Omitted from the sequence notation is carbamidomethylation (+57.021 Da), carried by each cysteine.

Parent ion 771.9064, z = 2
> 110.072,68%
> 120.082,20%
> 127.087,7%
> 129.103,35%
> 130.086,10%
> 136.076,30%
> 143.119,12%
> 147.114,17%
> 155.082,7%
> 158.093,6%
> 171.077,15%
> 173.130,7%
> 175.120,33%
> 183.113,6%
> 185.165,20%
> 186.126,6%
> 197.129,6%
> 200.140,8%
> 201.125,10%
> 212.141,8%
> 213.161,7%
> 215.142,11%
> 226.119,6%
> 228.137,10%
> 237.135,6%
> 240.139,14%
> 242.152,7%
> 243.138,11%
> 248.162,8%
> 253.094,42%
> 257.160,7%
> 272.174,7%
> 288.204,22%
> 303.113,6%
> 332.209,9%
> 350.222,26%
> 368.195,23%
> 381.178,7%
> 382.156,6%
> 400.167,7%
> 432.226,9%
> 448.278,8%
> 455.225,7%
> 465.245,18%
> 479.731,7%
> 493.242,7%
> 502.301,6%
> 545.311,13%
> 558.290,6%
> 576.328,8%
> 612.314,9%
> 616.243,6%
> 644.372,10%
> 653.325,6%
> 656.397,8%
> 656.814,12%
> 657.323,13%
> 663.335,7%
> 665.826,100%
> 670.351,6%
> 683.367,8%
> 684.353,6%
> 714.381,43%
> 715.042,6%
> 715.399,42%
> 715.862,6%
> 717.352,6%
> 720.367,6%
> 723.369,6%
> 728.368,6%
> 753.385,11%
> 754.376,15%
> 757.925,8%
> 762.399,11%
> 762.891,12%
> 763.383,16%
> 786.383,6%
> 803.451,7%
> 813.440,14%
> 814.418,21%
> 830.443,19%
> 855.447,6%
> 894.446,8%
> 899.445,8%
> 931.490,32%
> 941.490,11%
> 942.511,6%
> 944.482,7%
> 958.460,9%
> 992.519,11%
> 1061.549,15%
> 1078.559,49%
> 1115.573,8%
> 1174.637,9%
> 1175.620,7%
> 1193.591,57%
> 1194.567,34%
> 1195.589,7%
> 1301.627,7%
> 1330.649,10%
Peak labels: y1 +R 175.120 | y3 +QE 432.226 | y4 +I 545.311 | y5 +V 644.372 | y6 +A 715.399 | y7 +D 830.443 | y8 +T 931.490 | y9 +F 1078.559 | y10 +D 1193.591 | y11 +H 1330.649 | y11 2+ 665.826 | b2 +LV 213.161 | b3 +H 350.222 | b4 +D 465.245 | b5 +F 612.314 | b8 +TDA 899.445 | y1-NH3 158.093 | y9-NH3 1061.549 | y11-H2O 2+ 656.814 | y11-NH3 2+ 657.323 | b3-H2O 332.209 | a2 185.165 | prec-H2O 2+ 762.891 | prec-NH3 2+ 763.383 | int. VH 237.135 | int. IQ 242.152 | int. HD 253.094 | int. HDF 400.167 | imm. H 110.072 | imm. F 120.082
Best match: LVHDFTDAVIQER
Probability correct: 99%
Theoretical neutral mass: 1541.7838 Da | Precursor mass error: +9.4 ppm | Bonds covered: 10 of 12 | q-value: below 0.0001 | Stretches of unproven order: L1-V2, Q11-E12

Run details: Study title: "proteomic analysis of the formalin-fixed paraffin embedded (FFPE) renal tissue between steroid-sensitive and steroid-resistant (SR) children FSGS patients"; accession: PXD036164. Sample: Homo sapiens. The sample: material: kidney biopsy, formalin-fixed paraffin-embedded; clinical group: focal segmental glomerulosclerosis (children). Digestion protease: trypsin. Acquired on Q Exactive HF with HCD.